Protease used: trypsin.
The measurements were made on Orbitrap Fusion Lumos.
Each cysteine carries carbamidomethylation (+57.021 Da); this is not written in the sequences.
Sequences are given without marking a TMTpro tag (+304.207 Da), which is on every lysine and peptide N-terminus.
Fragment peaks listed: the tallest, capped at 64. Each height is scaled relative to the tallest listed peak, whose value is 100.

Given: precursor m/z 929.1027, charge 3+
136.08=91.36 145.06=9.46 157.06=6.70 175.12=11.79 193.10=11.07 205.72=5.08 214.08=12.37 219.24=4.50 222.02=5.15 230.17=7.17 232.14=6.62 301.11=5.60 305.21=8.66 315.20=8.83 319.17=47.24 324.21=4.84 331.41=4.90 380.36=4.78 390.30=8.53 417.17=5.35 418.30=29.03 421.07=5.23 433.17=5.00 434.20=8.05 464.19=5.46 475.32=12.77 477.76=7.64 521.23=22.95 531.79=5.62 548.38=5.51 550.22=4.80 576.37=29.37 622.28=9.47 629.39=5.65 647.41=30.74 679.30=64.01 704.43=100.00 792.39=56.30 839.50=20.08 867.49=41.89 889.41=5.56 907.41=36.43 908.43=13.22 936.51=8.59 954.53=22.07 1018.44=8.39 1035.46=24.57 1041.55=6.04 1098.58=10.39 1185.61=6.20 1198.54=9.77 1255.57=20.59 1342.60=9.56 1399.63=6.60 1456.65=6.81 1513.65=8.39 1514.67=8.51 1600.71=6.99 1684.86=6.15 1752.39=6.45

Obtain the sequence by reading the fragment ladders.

The precursor is at m/z 929.1027, its charge is 3+, and its neutral mass is 2784.286 Da.

Reading the y ions from the C-terminus, with water plus a proton (19.018) as the start:
y1 175.12: +156.10 = R
y2 232.14: +57.02 = G
y3 319.17: +87.03 = S
y4 434.20: +115.03 = D
y5 521.23: +87.03 = S
y6 622.28: +101.05 = T
y7 679.30: +57.02 = G
y8 792.39: +113.09 = L/I
y9 907.41: +115.02 = D
y10 1035.46: +128.05 = Q
y11 1198.54: +163.08 = Y
y12 1255.57: +57.03 = G
y13 1342.60: +87.03 = S
y14 1399.63: +57.03 = G
y15 1456.65: +57.02 = G
y16 1513.65: +57.00 = G
From the final y ion to the full peptide (MH+): 1271.64 = an unread stretch

The b ladder begins at 1.007 (a proton) and is read from the N-terminus:
b1 418.30: +417.29 = L/I with the terminal +304.21
b2 475.32: +57.02 = G
b3 576.37: +101.05 = T
b4 647.41: +71.04 = A
b5 704.43: +57.02 = G
b6 867.49: +163.06 = Y
b7 954.53: +87.04 = S
b8 1041.55: +87.02 = S
b9 1098.58: +57.03 = G
b10 1185.61: +87.03 = S

Between the cleavages of b 1185.61 and y 1513.65, by the precursor mass: 87.04 = S

The sequence assigned to this spectrum is IGTAGYSSGSSGGGSGYQDLGTSDSGR, and its computed mass is 2784.276 Da. The masses do not tell L from I, so that choice is not read from the ladders.

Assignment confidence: firm, 99%
Interpreted peaks:
- 136.08: imm Y
- 145.06: internal SG
- 175.12: y1
- 232.14: y2
- 305.21: whole tag
- 319.17: y3
- 390.30: a1
- 417.17: y4-NH3
- 418.30: b1
- 434.20: y4
- 475.32: b2
- 521.23: y5
- 548.38: a3
- 576.37: b3
- 622.28: y6
- 629.39: b4-H2O
- 647.41: b4
- 679.30: y7
- 704.43: b5
- 792.39: y8
- 839.50: a6
- 867.49: b6
- 889.41: y9-H2O
- 907.41: y9
- 936.51: b7-H2O
- 954.53: b7
- 1018.44: y10-NH3
- 1035.46: y10
- 1041.55: b8
- 1098.58: b9
- 1185.61: b10
- 1198.54: y11
- 1255.57: y12
- 1342.60: y13
- 1399.63: y14
- 1456.65: y15
- 1513.65: y16
- 1600.71: y17